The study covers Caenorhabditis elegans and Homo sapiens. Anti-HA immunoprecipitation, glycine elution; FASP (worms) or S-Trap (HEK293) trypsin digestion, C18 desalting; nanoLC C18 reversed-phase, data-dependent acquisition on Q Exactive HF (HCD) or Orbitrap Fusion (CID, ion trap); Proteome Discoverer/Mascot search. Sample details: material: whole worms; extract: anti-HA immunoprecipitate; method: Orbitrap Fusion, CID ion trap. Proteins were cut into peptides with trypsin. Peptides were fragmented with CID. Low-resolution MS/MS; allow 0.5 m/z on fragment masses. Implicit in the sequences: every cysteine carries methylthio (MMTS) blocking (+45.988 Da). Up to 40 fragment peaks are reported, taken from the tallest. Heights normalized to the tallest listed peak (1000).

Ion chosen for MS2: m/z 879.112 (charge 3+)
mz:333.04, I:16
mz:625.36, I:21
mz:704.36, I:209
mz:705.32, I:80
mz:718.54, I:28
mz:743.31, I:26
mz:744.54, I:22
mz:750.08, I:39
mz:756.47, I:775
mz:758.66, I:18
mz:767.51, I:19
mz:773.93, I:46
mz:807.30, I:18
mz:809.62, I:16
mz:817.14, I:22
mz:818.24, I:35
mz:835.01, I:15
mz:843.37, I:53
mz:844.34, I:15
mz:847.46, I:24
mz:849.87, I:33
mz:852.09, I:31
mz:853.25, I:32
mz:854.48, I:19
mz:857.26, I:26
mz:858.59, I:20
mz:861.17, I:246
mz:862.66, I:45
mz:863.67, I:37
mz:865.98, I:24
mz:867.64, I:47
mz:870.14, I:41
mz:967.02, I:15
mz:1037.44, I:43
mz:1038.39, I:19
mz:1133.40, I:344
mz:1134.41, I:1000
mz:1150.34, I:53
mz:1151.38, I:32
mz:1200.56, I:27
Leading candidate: AAAYALQESPVVN(+0.98)AVLDENEIVYR, 85%
Modified residues: deamidation on N13; Chemical formula: C117H183N29O40; Backbone bonds with an ion: 6 of 23; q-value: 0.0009; Protein match: Dihydrolipoyllysine-residue succinyltransferase component of 2-oxoglutarate dehydrogenase complex, mitochondrial (dlst-1, O45148); Protein's organism: Caenorhabditis elegans; Order taken from the database: A1-E8, P10-V12, N13-A14, D17-R24
Peak annotations: 1037.44 y8, 1150.34 y9, 625.36 y10++, 718.54 y12++, 865.98 y15++, 818.24 b8, 1200.56 b12, 743.31 b15++, 1133.40 y9-NH3, 1038.39 y8 isotope, 1151.38 y9 isotope